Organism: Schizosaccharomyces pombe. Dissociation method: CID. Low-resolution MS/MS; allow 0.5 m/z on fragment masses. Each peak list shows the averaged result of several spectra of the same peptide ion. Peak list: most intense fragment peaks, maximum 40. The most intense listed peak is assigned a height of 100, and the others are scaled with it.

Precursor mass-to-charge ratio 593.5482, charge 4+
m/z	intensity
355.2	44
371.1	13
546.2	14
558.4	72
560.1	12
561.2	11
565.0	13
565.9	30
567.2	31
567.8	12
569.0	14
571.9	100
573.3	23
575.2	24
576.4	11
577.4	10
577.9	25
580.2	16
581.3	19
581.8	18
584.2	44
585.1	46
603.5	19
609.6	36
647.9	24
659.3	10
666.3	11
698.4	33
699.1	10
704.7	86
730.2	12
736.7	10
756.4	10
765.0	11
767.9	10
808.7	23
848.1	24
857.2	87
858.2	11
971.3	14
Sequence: LM(+15.99)GLDLPSGGHLSHGYQTDTKK
Assignment confidence: 90%
Elemental formula: C102H163N29O34S; Calculated monoisotopic mass: 2370.1638 Da; Matched intensity: 41%; Bond coverage: 7 of 21; Protein match: Probable serine hydroxymethyltransferase, cytosolic (SPAC24C9.12c, O13972); Residues the ladder does not order: L1-M2, G3-L4, G9-D19, T20-K22
Interpreted peaks:
355.2	44	?
371.1	13	?
546.2	14	b5
558.4	72	?
560.1	12	?
561.2	11	?
565.0	13	?
565.9	30	?
567.2	31	?
567.8	12	?
569.0	14	?
571.9	100	y16+++
573.3	23	?
575.2	24	?
576.4	11	?
577.4	10	?
577.9	25	?
580.2	16	?
581.3	19	?
581.8	18	?
584.2	44	?
585.1	46	?
603.5	19	?
609.6	36	y17+++
647.9	24	b13++ or y18+++
659.3	10	b6
666.3	11	b19+++
698.4	33	?
699.1	10	?
704.7	86	y20+++
730.2	12	?
736.7	10	?
756.4	10	b7
765.0	11	y14++
767.9	10	?
808.7	23	y15++
848.1	24	?
857.2	87	y16++
858.2	11	?
971.3	14	y18++